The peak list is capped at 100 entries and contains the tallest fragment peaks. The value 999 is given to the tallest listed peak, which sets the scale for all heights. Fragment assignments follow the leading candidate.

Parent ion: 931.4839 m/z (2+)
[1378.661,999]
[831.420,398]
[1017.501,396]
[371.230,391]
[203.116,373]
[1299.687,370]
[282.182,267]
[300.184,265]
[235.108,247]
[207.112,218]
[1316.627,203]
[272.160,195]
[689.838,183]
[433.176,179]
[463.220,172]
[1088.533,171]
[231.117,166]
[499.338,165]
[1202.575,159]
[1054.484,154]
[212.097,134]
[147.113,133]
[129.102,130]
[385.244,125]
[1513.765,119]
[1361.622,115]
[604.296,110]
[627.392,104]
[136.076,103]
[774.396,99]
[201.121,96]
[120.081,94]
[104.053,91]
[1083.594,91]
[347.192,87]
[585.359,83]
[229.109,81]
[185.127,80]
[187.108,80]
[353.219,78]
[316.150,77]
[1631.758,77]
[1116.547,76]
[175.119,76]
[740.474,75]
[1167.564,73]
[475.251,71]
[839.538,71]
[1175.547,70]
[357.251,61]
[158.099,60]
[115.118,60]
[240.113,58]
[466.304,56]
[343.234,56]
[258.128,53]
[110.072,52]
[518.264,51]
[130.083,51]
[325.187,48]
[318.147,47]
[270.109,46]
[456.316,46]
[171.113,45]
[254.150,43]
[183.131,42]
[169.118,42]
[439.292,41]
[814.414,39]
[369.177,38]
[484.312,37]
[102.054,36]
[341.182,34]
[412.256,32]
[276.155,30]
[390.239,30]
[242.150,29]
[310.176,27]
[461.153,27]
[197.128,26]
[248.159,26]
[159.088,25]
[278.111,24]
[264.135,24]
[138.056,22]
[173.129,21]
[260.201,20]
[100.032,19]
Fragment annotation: y1 at 147.113 | y2 at 310.176 | y9 at 1054.484 | y10 at 1167.564 | y12 at 1378.661 | y12^2 at 689.838 | b2 at 187.108 | b4 at 371.230 | b5 at 484.312 | y1-H2O at 129.102 | y12-NH3 at 1361.622 | b3-H2O at 282.182 | b4-H2O at 353.219 | b5-H2O at 466.304 | a4 at 343.234 | a5 at 456.316 | SLA-H2O internal at 254.150 | SLA internal at 272.160 | IPN internal at 325.187 | SLAI internal at 385.244 | E immonium at 102.054 | Y immonium at 136.076
Proposed peptide: VSLAIPNLGNTSQQEYK
Confidence: good
Runners-up: n/a
Modified residues: none; Molecular formula: C81H132N22O28; Mass error: -2.6 ppm; Cleavages seen: 7 of 16; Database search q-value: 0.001; Precursor neutral mass: 1860.953 Da; Stretches of unproven order: V1-S2, L3-A4, P6-N7, G9-E15
Looks chimeric with: MVSDINNAWGGLEQAEK (2+), giving b2 at 231.117 | y2 at 276.155 | b3 at 318.147 | y3 at 347.192 | b4 at 433.176 | y4 at 475.251 | y5 at 604.296 | y7 at 774.396 | y8 at 831.420 | y9 at 1017.501 | y10 at 1088.533 | y11 at 1202.575 | y12 at 1316.627 | y15 at 1631.758

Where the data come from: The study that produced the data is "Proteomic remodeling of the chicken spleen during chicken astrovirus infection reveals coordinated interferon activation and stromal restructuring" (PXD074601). Sample origin: Gallus gallus. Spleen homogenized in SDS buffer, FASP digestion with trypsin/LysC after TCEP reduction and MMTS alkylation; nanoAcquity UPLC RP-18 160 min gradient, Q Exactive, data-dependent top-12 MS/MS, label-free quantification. Sample conditions: strain: specific-pathogen-free White Leghorn; material: spleen; time: 4 days post-infection. Protein digestion was performed with trypsin. MS/MS acquired on Q Exactive.